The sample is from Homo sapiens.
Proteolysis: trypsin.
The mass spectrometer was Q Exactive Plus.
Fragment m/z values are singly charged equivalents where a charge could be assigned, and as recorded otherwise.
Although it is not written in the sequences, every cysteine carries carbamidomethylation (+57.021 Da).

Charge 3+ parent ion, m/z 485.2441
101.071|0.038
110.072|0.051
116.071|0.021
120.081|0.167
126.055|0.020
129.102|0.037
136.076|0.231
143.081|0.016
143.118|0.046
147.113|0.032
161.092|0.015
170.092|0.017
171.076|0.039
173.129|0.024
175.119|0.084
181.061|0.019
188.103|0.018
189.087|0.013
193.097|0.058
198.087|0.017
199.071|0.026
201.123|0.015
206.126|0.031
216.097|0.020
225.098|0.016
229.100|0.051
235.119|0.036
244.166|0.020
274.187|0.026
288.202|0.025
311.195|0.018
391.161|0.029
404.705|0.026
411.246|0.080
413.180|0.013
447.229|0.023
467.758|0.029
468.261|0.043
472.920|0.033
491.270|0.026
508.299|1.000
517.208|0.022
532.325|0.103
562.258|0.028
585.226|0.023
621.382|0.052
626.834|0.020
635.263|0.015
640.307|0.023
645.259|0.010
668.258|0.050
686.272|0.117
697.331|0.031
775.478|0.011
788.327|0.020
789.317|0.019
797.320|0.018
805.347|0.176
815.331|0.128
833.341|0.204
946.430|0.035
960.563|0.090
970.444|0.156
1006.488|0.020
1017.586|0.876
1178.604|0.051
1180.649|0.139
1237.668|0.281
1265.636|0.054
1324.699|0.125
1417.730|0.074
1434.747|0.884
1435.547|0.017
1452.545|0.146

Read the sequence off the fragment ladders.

The precursor, m/z 485.2441 with charge state 3+, has neutral mass 1452.710 Da.

Take water plus a proton (19.018) as the start and read the y series from the C-terminus:
y1 175.119: +156.101 = R
y2 274.187: +99.068 = V
y3 411.246: +137.059 = H
y4 508.299: +97.053 = P
y5 621.382: +113.083 = L/I
y(n) 1178.604: +557.222 = unidentified residues
y(n) 1265.636: +87.032 = S
From the last y ion up to MH+: 188.08 = a mass that would fit G + M, or S + T

b fragments, read from the N-terminus, starting with one proton (1.007):
b2 189.087: +188.080 = a mass that would fit G + M, or S + T
b4 413.180: +224.093 = a mass that would fit H + S
b6 585.226: +172.046 = a mass that would fit D + G
b7 686.272: +101.046 = T
b8 833.341: +147.069 = F
b9 946.430: +113.089 = L/I

From b 413.180, y 1178.604 and the neutral mass: 137.06 = H

Together the steps give {188.080}SH{172.046}TFLPHVR, with each open stretch written as its mass. L stands for leucine or isoleucine, which have the same mass.

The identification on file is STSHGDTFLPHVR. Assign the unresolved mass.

- ST: calculated 188.080, observed 188.080
- GD: calculated 172.048, observed 172.046
Its calculated mass is 1452.711 Da, and the precursor gives 1452.710.

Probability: 0.99
Peak labels:
  175.12 y1
  274.19 y2
  411.25 y3
  206.13 y3++
  508.30 y4
  621.38 y5
  311.20 y5++
  1178.60 y10
  1265.64 y11
  189.09 b2
  413.18 b4
  585.23 b6
  686.27 b7
  833.34 b8
  946.43 b9
  640.31 b12++
  491.27 y4-NH3
  171.08 b2-H2O
  198.09 b4-H2O++
  668.26 b7-H2O
  815.33 b8-H2O
  161.09 a2
  805.35 a8
  110.07 H immonium
  120.08 F immonium